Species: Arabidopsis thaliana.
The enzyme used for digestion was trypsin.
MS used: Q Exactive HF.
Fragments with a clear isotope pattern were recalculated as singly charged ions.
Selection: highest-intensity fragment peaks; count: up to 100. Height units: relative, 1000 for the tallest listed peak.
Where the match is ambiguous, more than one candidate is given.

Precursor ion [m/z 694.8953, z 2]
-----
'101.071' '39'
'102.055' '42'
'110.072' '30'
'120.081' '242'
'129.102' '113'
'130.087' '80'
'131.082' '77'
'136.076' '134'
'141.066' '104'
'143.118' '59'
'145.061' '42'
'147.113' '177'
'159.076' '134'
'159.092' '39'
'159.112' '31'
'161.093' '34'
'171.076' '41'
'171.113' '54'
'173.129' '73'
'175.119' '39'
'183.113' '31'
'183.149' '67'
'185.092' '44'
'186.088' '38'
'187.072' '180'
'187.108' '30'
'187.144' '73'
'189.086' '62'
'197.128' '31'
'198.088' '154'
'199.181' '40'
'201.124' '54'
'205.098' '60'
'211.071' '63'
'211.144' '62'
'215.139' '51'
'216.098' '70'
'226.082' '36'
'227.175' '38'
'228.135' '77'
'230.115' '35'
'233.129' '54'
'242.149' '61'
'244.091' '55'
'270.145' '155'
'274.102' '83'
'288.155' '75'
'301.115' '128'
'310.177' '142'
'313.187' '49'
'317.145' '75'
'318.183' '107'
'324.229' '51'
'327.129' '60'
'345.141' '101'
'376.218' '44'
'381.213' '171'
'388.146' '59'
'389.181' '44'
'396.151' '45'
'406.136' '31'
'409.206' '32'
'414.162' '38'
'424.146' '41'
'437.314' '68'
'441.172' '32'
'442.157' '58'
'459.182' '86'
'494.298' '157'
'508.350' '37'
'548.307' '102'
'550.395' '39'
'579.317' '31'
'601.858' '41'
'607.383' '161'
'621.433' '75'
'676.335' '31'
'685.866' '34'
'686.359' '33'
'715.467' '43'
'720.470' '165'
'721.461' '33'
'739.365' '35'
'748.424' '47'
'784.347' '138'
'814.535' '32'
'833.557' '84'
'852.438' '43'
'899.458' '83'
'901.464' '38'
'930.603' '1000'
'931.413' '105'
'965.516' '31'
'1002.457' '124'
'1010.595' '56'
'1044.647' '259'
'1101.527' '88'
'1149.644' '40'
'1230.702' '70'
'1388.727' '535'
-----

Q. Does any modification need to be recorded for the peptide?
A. No modification to report.

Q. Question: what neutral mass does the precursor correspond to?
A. The expression (m/z − 1.00728) × 2 evaluates to 1387.776 Da.

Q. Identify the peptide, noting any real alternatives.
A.
1) ASGENPILLLAYK (near certain)

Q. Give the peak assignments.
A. 102.055 [imm. E], 129.102 [y1-H2O], 130.087 [y1-NH3], 131.082 [a2], 136.076 [imm. Y], 141.066 [b2-H2O], 145.061 [int SG], 147.113 [y1], 159.076 [b2], 183.149 [int PI-CO], 187.072 [int GE], 198.088 [b3-H2O], 199.181 [int IL-CO], 211.144 [int PI], 216.098 [b3], 226.082 [int EN-H2O], 227.175 [int IL], 244.091 [int EN], 274.102 [int SGE], 301.115 [int GEN], 310.177 [y2], 317.145 [a4], 324.229 [int PIL], 327.129 [b4-H2O], 345.141 [b4], 381.213 [y3], 388.146 [int SGEN], 437.314 [int PILL], 441.172 [b5-H2O], 442.157 [b5-NH3], 459.182 [b5], 494.298 [y4], 550.395 [int PILLL], 607.383 [y5], 621.433 [int PILLLA], 720.470 [y6], 833.557 [y7], 930.603 [y8], 1044.647 [y9], 1230.702 [y11]